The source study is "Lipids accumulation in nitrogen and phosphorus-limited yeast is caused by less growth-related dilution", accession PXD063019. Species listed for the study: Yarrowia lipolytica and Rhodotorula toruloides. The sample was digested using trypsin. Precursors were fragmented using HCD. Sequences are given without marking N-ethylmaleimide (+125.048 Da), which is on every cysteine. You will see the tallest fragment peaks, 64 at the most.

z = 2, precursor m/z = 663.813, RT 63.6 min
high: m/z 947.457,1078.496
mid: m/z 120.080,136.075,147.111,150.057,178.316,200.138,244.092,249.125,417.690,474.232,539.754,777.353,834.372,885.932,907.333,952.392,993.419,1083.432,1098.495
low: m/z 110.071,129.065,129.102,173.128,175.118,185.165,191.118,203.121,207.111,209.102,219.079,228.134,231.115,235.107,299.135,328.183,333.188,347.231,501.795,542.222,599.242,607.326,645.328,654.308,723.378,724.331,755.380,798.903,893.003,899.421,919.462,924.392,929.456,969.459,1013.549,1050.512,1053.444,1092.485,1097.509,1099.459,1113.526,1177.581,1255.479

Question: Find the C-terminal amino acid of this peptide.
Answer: Methionine (M)

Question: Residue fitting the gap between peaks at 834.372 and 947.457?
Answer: For a gap of 113.085, the match is leucine or isoleucine (L/I), with residue mass 113.084.

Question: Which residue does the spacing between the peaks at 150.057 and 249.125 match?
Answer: The spacing of 99.068 matches valine (V), whose residue mass is 99.068.

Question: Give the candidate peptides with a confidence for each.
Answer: AHPENEVGLMVM (0.99)

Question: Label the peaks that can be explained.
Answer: 110.071 H immonium; 150.057 y1; 209.102 b2; 231.115 y2-H2O; 244.092 internal-EN; 249.125 y2; 417.690 b8²⁺; 474.232 b9²⁺; 539.754 b10²⁺; 777.353 b7; 834.372 b8; 919.462 a9; 929.456 b9-H2O; 947.457 b9; 1078.496 b10

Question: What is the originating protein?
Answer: RHTO0S23e00804g1_1 (RHTO0S_23e00804g, A0A061BQ01, Rhodotorula toruloides), residues 43 to 54; the same sequence is also encoded elsewhere (other genes: 1).

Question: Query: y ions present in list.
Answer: y1 and y2.

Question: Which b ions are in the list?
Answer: b2, b7, b8, b9 and b10.

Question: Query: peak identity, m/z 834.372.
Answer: m/z 834.372: b8, the first 8 residues (AHPENEVG), charge 1+.